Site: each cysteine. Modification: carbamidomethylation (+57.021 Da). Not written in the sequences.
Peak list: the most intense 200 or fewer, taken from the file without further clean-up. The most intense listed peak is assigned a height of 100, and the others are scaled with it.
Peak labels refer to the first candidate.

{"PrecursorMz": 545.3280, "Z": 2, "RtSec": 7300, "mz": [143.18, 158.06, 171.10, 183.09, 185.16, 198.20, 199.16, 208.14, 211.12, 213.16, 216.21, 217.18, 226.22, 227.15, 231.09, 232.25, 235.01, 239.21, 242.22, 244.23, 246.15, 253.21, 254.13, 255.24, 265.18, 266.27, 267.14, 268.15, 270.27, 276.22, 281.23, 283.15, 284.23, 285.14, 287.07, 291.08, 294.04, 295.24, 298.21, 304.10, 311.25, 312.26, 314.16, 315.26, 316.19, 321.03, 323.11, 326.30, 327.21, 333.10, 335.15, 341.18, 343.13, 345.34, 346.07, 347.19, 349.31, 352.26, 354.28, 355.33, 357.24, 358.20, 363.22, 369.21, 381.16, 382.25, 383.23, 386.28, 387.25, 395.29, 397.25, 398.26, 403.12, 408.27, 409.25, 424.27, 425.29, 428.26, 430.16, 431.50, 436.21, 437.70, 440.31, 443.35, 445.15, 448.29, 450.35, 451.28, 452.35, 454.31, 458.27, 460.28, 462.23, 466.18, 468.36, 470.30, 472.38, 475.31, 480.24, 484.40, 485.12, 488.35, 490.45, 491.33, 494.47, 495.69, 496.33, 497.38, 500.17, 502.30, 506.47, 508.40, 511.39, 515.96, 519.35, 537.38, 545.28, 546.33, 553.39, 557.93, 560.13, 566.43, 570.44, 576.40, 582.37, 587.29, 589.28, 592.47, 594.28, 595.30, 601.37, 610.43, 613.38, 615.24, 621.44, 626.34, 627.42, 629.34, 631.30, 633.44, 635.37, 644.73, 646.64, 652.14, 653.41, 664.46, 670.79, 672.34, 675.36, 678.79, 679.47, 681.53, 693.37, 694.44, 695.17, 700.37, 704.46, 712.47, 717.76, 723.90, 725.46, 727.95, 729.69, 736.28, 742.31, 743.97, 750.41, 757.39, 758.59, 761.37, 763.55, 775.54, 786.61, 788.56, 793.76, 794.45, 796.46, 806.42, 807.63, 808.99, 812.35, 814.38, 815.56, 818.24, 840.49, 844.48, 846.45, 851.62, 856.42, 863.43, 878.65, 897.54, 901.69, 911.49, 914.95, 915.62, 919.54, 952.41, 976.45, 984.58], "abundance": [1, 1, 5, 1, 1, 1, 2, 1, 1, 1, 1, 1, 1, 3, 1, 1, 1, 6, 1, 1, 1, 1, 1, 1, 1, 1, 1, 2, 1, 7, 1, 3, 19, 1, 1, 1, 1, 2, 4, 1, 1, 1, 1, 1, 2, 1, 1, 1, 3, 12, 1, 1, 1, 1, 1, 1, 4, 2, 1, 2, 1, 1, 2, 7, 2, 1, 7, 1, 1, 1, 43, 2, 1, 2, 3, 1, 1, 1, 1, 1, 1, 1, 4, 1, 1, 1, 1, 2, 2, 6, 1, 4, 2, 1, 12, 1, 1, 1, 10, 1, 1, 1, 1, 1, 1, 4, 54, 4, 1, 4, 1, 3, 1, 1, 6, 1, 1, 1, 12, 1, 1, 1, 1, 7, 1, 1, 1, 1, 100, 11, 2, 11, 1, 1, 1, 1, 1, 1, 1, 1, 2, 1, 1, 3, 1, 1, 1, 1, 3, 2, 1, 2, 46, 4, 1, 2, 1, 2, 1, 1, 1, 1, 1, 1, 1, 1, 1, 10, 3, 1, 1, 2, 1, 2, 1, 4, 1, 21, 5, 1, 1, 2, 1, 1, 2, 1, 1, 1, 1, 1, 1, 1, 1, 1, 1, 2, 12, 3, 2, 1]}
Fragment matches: 171.10 is b2; 276.22 is y2; 284.23 is b3; 316.19 is y3-17; 333.10 is y3; 369.21 is a4; 397.25 is b4; 398.26 is b4+i; 460.28 is y9^2; 462.23 is y4-18; 468.36 is a5; 480.24 is y4; 496.33 is b5; 497.38 is b5+i; 519.35 is y5-18; 553.39 is b6; 594.28 is y6; 595.30 is y6+i; 610.43 is b7; 675.36 is y7-18; 693.37 is y7; 694.44 is y7+i; 757.39 is b8; 806.42 is y8; 814.38 is b9; 815.56 is b9+i; 919.54 is y9
Candidates:
1. AVILVGGFGTR	confident
PTMs: none | Elemental formula: C50H84N14O13 | Mass error: +6.6 ppm | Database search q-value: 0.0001 | Precursor neutral mass: 1088.641 Da | Residues the ladder does not order: A1-V2, T10-R11

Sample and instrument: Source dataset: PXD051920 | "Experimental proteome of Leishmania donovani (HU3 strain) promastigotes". Sample species: Leishmania donovani. Sample details: strain: HU3; material: promastigote cells; time: mid-logarithmic growth phase; medium: RPMI with 10% fetal bovine serum and hemin. Digestion protease: trypsin. The peptides were measured on LTQ Orbitrap Velos. The fragment scans are low resolution (about ±0.5 m/z).